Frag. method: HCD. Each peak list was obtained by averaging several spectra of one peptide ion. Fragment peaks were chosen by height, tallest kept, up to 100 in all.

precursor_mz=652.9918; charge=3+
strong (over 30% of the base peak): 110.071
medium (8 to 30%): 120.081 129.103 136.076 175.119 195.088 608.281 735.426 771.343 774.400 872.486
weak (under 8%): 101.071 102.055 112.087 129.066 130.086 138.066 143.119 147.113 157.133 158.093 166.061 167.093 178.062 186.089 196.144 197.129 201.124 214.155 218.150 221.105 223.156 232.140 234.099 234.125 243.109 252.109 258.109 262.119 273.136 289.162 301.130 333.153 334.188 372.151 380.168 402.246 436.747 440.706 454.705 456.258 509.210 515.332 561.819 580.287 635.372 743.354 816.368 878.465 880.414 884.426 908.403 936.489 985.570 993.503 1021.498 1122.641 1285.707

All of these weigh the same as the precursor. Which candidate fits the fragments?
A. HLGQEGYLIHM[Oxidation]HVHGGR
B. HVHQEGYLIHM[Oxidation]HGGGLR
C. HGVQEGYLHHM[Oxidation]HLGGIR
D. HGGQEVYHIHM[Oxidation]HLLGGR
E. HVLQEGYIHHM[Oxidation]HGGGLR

Answer: D
Matched b and y ions per candidate: 3 for A, 6 for B, 9 for C, 15 for D and 5 for E.

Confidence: firm, 99%
Peak labels: [(175.119, "y1 +R"), (232.140, "y2 +G"), (289.162, "y3 +G"), (402.246, "y4 +L"), (515.332, "y5 +L"), (936.489, "y8 +HM[Oxidation]H"), (195.088, "b2 +HG"), (252.109, "b3 +G"), (380.168, "b4 +Q"), (509.210, "b5 +E"), (608.281, "b6 +V"), (771.343, "b7 +Y"), (908.403, "b8 +H"), (454.705, "b8^2"), (1021.498, "b9 +I"), (158.093, "y1-17"), (635.372, "y6-17"), (735.426, "y7-64"), (872.486, "y8-64"), (985.570, "y9-64"), (1122.641, "y10-64"), (1285.707, "y11-64"), (234.099, "b3-18"), (167.093, "a2"), (580.287, "a6"), (743.354, "a7"), (880.414, "a8"), (993.503, "a9"), (186.089, "int(GQ)"), (243.109, "int(GGQ)"), (258.109, "int(QE)"), (273.136, "int(YH-28)"), (301.130, "int(YH)"), (372.151, "int(GGQE)"), (101.071, "Imm-Q"), (102.055, "Imm-E"), (110.071, "Imm-H"), (112.087, "Imm-R-17"), (136.076, "Imm-Y")]